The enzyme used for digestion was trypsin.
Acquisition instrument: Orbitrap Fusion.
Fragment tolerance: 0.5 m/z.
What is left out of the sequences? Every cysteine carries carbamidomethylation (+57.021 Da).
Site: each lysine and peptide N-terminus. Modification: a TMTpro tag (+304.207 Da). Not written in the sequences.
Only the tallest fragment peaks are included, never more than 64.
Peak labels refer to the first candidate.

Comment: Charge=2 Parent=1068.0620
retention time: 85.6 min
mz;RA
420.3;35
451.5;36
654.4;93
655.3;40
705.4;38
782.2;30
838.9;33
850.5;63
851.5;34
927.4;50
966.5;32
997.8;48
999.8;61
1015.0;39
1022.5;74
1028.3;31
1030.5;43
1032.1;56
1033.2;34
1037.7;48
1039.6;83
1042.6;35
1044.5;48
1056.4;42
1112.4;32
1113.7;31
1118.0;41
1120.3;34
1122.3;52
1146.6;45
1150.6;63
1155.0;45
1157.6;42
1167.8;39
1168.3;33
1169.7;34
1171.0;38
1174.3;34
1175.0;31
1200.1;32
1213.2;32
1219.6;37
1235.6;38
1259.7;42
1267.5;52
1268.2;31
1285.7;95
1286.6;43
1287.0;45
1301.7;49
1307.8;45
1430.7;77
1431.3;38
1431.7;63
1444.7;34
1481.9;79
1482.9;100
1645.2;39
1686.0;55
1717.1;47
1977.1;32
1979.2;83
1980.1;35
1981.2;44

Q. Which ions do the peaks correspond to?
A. 451.5 is y1 +K | 850.5 is y6 | 1022.5 is y8 +GD | 1169.7 is y9 +F | 1481.9 is y12 +PTN | 420.3 is b1 +D | 654.4 is b3 +SF | 966.5 is b6 +PTN | 1285.7 is b9 +FGD | 655.3 is b3 13C | 851.5 is y6 13C | 1286.6 is b9 13C

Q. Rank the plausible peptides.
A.
- DSFPTNFGDSAGALK (confidence 99%)

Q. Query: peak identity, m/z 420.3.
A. m/z 420.3 = b1; the first residue (D), charge 1+.

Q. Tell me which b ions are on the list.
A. b1, b3, b6 and b9.

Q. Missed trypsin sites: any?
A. No missed sites.

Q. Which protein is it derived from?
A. Serpin family A member 5 (SERPINA5, A0A5F8AF89), residues 259 to 273; it is shared, with other genes numbering 2.